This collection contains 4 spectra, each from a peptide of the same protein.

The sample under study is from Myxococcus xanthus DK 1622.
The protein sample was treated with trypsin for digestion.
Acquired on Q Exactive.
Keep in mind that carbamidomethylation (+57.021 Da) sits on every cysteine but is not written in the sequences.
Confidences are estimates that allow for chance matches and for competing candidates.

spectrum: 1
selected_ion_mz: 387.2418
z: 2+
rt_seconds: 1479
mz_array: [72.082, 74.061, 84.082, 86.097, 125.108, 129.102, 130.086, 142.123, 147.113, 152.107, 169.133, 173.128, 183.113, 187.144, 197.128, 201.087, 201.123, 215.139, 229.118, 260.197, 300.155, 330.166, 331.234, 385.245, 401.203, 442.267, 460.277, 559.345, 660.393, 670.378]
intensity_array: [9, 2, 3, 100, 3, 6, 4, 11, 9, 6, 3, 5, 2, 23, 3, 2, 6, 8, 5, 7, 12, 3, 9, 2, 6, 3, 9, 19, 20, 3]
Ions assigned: 147.113 y1+ +K, 260.197 y2+ +L, 331.234 y3+ +A, 460.277 y4+ +E, 559.345 y5+ +V, 660.393 y6+ +T, 215.139 b2+ +LT, 129.102 y1-H2O+, 130.086 y1-NH3+, 442.267 y4-H2O+, 197.128 b2-H2O+, 187.144 a2+, 173.128 internal TV-CO, 183.113 internal TV-H2O, 201.087 internal EA, 201.123 internal TV, 229.118 internal VE, 300.155 internal VEA, 330.166 internal TVE, 401.203 internal TVEA, 72.082 imm V, 74.061 imm T, 84.082 imm K-NH3, 86.097 imm L/I
Proposed sequence: LTVEALK
Probability correct: 99%

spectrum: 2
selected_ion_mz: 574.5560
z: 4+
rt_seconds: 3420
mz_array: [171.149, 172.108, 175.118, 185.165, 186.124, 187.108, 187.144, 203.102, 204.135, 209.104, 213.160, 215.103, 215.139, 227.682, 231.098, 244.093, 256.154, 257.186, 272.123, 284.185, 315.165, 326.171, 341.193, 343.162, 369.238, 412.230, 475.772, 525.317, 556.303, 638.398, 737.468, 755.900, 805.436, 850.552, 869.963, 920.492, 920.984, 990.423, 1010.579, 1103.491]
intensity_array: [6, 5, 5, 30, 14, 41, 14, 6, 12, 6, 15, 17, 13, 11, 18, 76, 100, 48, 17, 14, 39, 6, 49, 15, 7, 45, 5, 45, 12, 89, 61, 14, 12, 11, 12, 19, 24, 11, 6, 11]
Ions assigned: 204.135 y2+ +GK, 341.193 y3+ +H, 412.230 y4+ +A, 525.317 y5+ +I, 638.398 y6+ +L, 737.468 y7+ +V, 369.238 y7++, 850.552 y8+ +I, 284.185 y8+++, 1010.579 y9+ +C, 755.900 y14++, 805.436 y15++ +V, 869.963 y16++ +E, 920.492 y17++ +T, 244.093 b3+ +AGD, 343.162 b4+ +V, 186.124 y2-H2O+, 187.108 y2-NH3+, 315.165 a4+, 185.165 internal VI-CO, 187.144 internal IT-CO, 203.102 internal TE-CO, 209.104 internal AH, 213.160 internal VI, 215.103 internal DV, 215.139 internal IT, 231.098 internal TE, 272.123 internal GDV
Proposed sequence: AGDVITEVGKEADCIVLIAHGK
Probability correct: 99%

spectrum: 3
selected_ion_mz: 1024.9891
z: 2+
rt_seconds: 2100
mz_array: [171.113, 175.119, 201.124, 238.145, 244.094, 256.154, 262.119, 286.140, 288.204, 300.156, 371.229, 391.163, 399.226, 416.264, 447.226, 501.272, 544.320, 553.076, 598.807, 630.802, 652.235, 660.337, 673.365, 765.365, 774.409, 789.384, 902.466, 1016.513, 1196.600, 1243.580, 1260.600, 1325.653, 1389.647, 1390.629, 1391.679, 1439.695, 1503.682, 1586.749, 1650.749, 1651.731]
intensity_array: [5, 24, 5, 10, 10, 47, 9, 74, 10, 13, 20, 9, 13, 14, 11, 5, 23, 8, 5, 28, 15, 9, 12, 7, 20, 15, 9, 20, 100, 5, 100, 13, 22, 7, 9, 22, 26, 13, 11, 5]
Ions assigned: 175.119 y1+ +R, 288.204 y2+ +L, 416.264 y3+ +Q, 544.320 y4+ +Q, 673.365 y5+ +E, 774.409 y6+ +T, 902.466 y7+ +Q, 1016.513 y8+ +N, 1260.600 y10+ +PM(ox), 630.802 y10++, 1389.647 y11+ +E, 1503.682 y12+ +N, 1650.749 y13+ +F, 171.113 b2+ +VA, 286.140 b3+ +D, 399.226 b4+ +L, 660.337 b6+ +FN, 789.384 b7+ +E, 1196.600 y10-CH4SO+, 1243.580 y10-NH3+, 598.807 y10-CH4SO++, 1325.653 y11-CH4SO+, 1439.695 y12-CH4SO+, 1586.749 y13-CH4SO+, 371.229 a4+, 244.094 internal NE, 262.119 internal FN, 300.156 internal ADL, 391.163 internal FNE, 447.226 internal ADLF
Proposed sequence: VADLFNEPM(ox)NQTEQQLR
Probability correct: 99%

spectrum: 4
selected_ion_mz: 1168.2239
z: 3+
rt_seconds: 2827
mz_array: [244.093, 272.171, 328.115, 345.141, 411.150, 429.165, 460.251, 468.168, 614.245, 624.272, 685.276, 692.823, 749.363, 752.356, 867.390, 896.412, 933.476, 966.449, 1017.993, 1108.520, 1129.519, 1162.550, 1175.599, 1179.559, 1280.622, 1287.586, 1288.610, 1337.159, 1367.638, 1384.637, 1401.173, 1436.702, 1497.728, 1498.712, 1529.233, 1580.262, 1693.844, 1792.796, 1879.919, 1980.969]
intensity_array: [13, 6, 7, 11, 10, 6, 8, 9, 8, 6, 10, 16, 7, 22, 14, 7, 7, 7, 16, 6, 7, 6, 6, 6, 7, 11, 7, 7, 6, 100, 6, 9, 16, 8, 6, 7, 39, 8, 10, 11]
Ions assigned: 272.171 y2+ +PR, 460.251 y4+ +TS, 752.356 y6+ +YE, 867.390 y7+ +D, 966.449 y8+ +V, 1129.519 y9+ +Y, 1287.586 y11+ +GT, 1384.637 y12+ +P, 692.823 y12++, 1497.728 y13+ +L, 749.363 y13++, 1693.844 y15+ +PV, 1879.919 y17+ +GE, 1980.969 y18+ +T, 1401.173 y26++, 1436.702 y27++ +A, 1529.233 y29++ +GQ, 244.093 b2+ +QD, 345.141 b3+ +T, 328.115 b3-NH3+, 429.165 b4-NH3+, 614.245 b6-NH3+, 685.276 b7-NH3+, 1367.638 b14-H2O+, 1792.796 b18-NH3+, 896.412 b18-H2O++, 1162.550 precursor-NH3+++
Proposed sequence: QDTTGQAEIELAAGHTGEPVLPGTYVDYETSPR
Probability correct: 99%

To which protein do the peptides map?
Cyclic nucleotide-binding domain protein (MXAN_6248, Q1CYZ6).

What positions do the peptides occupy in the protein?
AGDVITEVGKEADCIVLIAHGK (118-139), QDTTGQAEIELAAGHTGEPVLPGTYVDYETSPR (220-252), VADLFNEPMNQTEQQLR (269-285), LTVEALK (286-292).

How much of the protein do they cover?
Covered: 79 of 469 residues = 17%.